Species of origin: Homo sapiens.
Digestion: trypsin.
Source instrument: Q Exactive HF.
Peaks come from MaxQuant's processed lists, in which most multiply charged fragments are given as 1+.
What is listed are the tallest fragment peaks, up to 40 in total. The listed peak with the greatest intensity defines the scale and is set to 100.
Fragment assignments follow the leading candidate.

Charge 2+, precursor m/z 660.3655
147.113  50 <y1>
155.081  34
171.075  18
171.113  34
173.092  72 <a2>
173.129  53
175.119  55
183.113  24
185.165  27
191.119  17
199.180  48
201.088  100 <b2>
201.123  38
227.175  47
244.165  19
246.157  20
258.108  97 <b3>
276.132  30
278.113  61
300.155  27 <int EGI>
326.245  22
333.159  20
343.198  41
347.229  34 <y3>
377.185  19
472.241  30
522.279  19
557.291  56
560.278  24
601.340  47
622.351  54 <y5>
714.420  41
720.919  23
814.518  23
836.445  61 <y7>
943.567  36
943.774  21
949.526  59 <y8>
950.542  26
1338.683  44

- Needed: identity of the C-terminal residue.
  Lysine, i.e. K.

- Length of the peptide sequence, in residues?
  The peptide has 12 residues.

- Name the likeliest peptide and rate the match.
  AEGILDVFQTVK (confidence 99%)

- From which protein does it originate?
  Receptor-type tyrosine-protein phosphatase alpha (PTPRA, P18433), residues 754 to 765.

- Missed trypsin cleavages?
  None were missed.